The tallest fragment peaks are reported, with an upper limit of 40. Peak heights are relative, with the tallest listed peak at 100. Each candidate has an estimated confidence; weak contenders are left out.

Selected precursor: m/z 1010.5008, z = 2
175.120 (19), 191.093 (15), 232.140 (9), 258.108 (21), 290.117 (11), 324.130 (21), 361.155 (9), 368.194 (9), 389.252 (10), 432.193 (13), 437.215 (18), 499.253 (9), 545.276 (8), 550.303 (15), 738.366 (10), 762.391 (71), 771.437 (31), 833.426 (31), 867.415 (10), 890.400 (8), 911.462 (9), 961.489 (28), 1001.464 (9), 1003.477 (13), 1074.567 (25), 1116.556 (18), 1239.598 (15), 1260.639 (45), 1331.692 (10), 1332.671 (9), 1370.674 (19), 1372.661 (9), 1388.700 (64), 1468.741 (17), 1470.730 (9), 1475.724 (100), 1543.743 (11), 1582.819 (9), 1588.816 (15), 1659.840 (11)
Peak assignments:
y1	175.120
y2	232.140
y8	762.391
y9	833.426
y10	961.489
y11	1074.567
y13	1260.639
y14	1331.692
y15	1388.700
y16	1475.724
y16++	738.366
y17	1588.816
y18	1659.840
b4	361.155
b5	432.193
b6	545.276
y15-H2O	1370.674
b5-CH4SO	368.194
internal-AGE	258.108
internal-AAM[Oxidation]	290.117
Best match: AAAM[Oxidation]ALSGAGEIQAPAAGAYGR (0.99)
PTMs: oxidation on M4
Elemental formula: C85H138N26O29S
Calculated monoisotopic mass: 2018.9844 Da
Share of listed intensity explained: 67%
From protein: 6-phosphogluconolactonase (pgl2, A0ABY3Z8P6)
Position in protein: 214-235
Species: Streptomyces rimosus

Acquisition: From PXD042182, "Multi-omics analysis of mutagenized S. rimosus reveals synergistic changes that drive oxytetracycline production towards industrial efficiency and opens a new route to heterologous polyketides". Species of origin: Streptomyces rimosus subsp. rimosus. Experimental condition: material: cells. enzyme=trypsin. Instrument = Q Exactive HF. Fragment peaks have been charge-reduced to 1+ wherever their charge could be determined.